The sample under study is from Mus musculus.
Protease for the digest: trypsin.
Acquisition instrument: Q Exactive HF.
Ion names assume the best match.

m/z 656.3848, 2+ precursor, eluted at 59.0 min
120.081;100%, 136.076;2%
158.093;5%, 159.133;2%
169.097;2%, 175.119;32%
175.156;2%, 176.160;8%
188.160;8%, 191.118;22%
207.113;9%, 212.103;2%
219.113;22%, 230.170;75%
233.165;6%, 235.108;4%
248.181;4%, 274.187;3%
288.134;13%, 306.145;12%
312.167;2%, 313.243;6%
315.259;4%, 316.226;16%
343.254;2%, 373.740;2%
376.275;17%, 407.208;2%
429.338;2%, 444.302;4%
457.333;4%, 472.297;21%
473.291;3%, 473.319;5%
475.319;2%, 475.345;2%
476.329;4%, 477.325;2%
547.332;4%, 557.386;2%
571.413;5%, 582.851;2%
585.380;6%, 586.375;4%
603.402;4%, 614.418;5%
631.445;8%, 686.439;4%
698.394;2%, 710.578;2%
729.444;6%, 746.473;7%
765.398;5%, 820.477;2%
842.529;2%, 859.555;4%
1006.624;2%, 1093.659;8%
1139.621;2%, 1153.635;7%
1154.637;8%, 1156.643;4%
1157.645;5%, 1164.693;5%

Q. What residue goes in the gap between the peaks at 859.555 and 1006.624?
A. The step is 147.069; phenylalanine (F) has residue mass 147.068 and matches it.

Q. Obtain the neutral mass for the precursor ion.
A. The value is 1310.755 Da, the product of (m/z − 1.00728) and 2.

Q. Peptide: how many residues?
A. Residue count: 9.

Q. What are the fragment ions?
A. 175.12 (y1+), 274.19 (y2+), 631.45 (y3+), 746.47 (y4+), 373.74 (y4++), 859.56 (y5+), 1006.62 (y6+), 1093.66 (y7+), 547.33 (y7++), 1164.69 (y8+), 582.85 (y8++), 219.11 (b2+), 306.15 (b3+), 158.09 (y1-NH3+), 614.42 (y3-NH3+), 729.44 (y4-NH3+), 842.53 (y5-NH3+), 288.13 (b3-H2O+), 191.12 (a2+), 207.11 (int(SF-CO)), 235.11 (int(SF)), 429.34 (int(K(tmt)V-CO)), 457.33 (int(K(tmt)V)), 473.29 (int(DK(tmt))), 586.38 (int(IDK(tmt))), 120.08 (imm. F), 230.17 (intact tag)

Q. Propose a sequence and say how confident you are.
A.
- FASFIDK(tmt)VR - 0.99

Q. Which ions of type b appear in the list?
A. b2 and b3.

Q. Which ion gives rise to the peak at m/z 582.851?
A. The annotation at m/z 582.851 is y8++, which stands for the last 8 residues (ASFIDKVR), charge 2+.

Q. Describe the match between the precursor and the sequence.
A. We calculate m/z 656.3848, so the error is +0.1 ppm.